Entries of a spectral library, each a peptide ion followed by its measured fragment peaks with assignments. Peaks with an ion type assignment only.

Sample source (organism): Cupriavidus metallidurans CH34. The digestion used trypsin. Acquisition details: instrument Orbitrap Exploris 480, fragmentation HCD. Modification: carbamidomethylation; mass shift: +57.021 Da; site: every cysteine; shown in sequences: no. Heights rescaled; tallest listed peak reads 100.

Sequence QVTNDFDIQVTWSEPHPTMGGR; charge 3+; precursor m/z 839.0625
173.129   28 internal VT-CO / 175.119   12 y1 / 183.112   45 internal VT-H2O / 200.139   80 a2 / 201.124   24 internal VT /
210.123   12 b2-H2O / 216.098   13 internal TN / 228.134   18 b2 / 229.118   11 internal DI / 230.077   9 internal ND /
232.138   8 y2 / 235.118   21 internal PH / 242.152   9 internal IQ / 288.134   9 internal TW / 311.171   11 b3-H2O /
312.156   15 b3-NH3 / 329.183   14 b3 / 331.126   20 internal TND / 378.129   14 internal DFD / 426.711   8 y8²⁺ /
492.172   10 internal NDFD / 541.231   23 b5-NH3 / 618.304   92 y6 / 678.311   15 y12²⁺ / 755.370   12 y7 /
783.373   10 y14-NH3²⁺ / 802.346   12 b7-H2O / 852.412   100 y8 / 964.429   8 y9-NH3 / 981.463   13 y9 /
1068.489   44 y10 / 1254.578   33 y11 / 1355.617   46 y12 / 1447.689   9 b12
Conf.: 0.99

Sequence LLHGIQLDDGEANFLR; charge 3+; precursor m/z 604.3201
158.092   11 y1-NH3 / 173.054   10 internal DG / 175.119   49 y1 / 199.180   9 a2 / 229.118   10 internal LD /
288.204   15 y2 / 308.170   15 internal LHG / 364.235   26 b3 / 421.258   42 b4 / 435.271   25 y3 /
506.346   23 a5 / 532.288   22 y4-NH3 / 534.339   24 b5 / 549.314   52 y4 / 620.351   100 y5 /
662.397   50 b6 / 749.395   13 y6 / 775.486   15 b7 / 806.420   54 y7 / 921.441   34 y8 /
1036.478   27 y9
Conf.: 0.99

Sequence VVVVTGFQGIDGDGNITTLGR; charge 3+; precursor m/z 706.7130
158.093   18 y1-NH3 / 171.149   76 a2 / 173.128   24 internal VT-CO / 175.119   61 y1 / 183.113   16 internal VT-H2O /
187.144   17 internal IT-CO / 199.143   77 b2 / 201.123   16 internal VT / 215.138   22 internal IT / 228.134   33 internal NI /
232.141   30 y2 / 298.213   35 b3 / 345.223   18 y3 / 407.230   16 y8-H2O²⁺ / 434.206   16 internal TGFQ /
446.271   27 y4 / 547.316   61 y5 / 660.401   24 y6 / 831.466   39 y8 / 946.493   16 y9 /
1003.499   24 y10 / 1118.551   100 y11
Conf.: 0.99

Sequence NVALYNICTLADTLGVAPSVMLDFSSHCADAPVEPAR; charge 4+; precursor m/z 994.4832
284.160   15 internal PSV / 285.155   100 b3 / 341.218   13 internal LGVA / 343.208   69 y3 / 398.241   41 b4 /
415.202   13 internal PSVM / 472.247   15 y4 / 561.309   18 b5 / 643.316   18 internal PSVMLD / 668.376   66 y6 /
675.341   14 b6 / 739.414   99 y7 / 772.358   14 y14²⁺ / 788.434   30 b7 / 854.426   15 y8 /
886.419   14 y16²⁺ / 951.920   27 y17²⁺ / 1049.500   20 b9 / 1085.513   47 y10 / 1093.512   98 y20²⁺ /
1129.020   50 y21²⁺ / 1207.075   46 y23²⁺ / 1222.568   23 y11 / 1309.604   17 y12 / 1396.622   31 y13 /
1543.699   30 y14 / 1658.735   31 y15
Conf.: 0.99